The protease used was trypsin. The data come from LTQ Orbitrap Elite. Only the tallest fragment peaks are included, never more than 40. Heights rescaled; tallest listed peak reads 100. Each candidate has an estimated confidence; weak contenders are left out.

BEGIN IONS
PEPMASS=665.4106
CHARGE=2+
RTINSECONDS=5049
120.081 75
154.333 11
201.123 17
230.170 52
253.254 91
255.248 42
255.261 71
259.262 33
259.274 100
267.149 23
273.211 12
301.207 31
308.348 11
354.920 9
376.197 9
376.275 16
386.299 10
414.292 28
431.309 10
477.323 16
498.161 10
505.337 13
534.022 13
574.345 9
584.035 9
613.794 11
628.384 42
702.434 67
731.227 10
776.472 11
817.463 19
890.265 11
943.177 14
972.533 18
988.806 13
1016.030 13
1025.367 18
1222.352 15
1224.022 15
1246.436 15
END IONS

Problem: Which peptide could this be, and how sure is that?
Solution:
  [TMT6plex]-ALVDPQTK[TMT6plex] (prob. 99%)

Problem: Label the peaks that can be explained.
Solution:
230.17: cleaved tag
273.21: a1
301.21: b1
376.28: y1
386.30: a2
414.29: b2
477.32: y2
628.38: b4
702.43: y4
817.46: y5

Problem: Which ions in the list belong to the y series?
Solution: y1, y2, y4 and y5.

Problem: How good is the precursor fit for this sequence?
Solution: The calculated value is m/z 665.4107, and the resulting error is -0.2 ppm.